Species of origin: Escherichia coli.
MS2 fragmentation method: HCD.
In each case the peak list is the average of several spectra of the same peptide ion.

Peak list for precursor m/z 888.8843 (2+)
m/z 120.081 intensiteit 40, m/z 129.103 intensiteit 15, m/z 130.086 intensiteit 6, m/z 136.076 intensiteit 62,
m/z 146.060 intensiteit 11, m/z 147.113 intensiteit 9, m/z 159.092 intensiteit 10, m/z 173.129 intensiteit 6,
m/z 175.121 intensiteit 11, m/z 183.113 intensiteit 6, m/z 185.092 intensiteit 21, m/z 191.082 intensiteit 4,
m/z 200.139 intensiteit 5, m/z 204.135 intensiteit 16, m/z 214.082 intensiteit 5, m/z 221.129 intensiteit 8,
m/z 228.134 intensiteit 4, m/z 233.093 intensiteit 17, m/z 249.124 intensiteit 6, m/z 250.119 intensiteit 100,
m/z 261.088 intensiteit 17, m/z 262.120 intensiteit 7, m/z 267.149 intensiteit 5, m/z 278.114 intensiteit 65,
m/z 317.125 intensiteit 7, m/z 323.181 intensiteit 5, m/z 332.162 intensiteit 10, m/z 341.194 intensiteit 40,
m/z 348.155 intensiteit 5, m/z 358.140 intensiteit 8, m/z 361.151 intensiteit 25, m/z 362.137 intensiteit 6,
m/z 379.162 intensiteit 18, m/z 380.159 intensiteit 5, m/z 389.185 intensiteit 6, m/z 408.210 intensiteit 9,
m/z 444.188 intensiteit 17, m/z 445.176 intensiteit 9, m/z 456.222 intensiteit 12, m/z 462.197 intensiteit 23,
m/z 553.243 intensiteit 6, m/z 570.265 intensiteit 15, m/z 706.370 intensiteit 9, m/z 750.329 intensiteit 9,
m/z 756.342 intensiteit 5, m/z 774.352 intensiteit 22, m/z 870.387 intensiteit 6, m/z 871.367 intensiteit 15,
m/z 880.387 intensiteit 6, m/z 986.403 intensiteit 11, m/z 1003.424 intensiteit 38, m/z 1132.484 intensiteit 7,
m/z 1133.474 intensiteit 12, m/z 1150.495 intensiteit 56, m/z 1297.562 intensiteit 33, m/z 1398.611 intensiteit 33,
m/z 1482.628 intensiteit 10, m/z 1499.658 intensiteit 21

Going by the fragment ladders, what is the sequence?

In neutral form, the 2+ precursor at m/z 888.8843 has a mass of 1775.754 Da.

With water plus a proton (19.018) as the starting point, the y ladder from the C-terminus reads:
y1 147.113: +128.095 = K
y2 204.135: +57.022 = G
y3 341.194: +137.059 = H
y4 456.222: +115.028 = D
y5 570.265: +114.043 = N
y? 1150.495: +580.230 = an unassigned stretch
y? 1297.562: +147.067 = F
y? 1398.611: +101.049 = T
y? 1499.658: +101.047 = T
Taking the last y ion from MH+ leaves 277.10 = maybe N + Y; order not shown

With a proton (1.007) as the starting point, the b ladder from the N-terminus reads:
b2 278.114: +277.107 = maybe N + Y; order not shown
b3 379.162: +101.048 = T
b? 774.352: +395.190 = an unassigned stretch
b? 1003.424: +229.072 = maybe D + N; order not shown

Between the cleavages of b 774.352 and y 1150.495, by the precursor mass: 147.08 = F
Between the cleavages of b 1003.424 and y 570.265, by the precursor mass: 204.08 = maybe F + G; order not shown

Putting the steps together: [277.107 Da]TTFF[229.072 Da][204.08 Da]NDHGK. This is not a full sequence.

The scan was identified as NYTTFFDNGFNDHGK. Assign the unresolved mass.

NY accounts for the 277.107 gap (calc. 277.106).
DN accounts for the 229.072 gap (calc. 229.070).
GF accounts for the 204.08 gap (calc. 204.090).
Calculated mass 1775.754 Da; observed 1775.754 Da.

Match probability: 99%
Explained peaks: 147.11 is y1, 204.14 is y2, 341.19 is y3, 456.22 is y4, 570.27 is y5, 1150.50 is y10, 1297.56 is y11, 1398.61 is y12, 1499.66 is y13, 750.33 is y13++, 278.11 is b2, 379.16 is b3, 774.35 is b6, 1003.42 is b8, 129.10 is y1-H2O, 130.09 is y1-NH3, 323.18 is y3-H2O, 553.24 is y5-NH3, 870.39 is y8-H2O, 1132.48 is y10-H2O, 1133.47 is y10-NH3, 1482.63 is y13-NH3, 261.09 is b2-NH3, 361.15 is b3-H2O, 362.14 is b3-NH3, 462.20 is b4-H2O, 756.34 is b6-H2O, 871.37 is b7-H2O, 250.12 is a2, 221.13 is internal TF-CO, 249.12 is internal TF, 262.12 is internal FN, 120.08 is immonium F, 136.08 is immonium Y, 380.16 is b3 iso1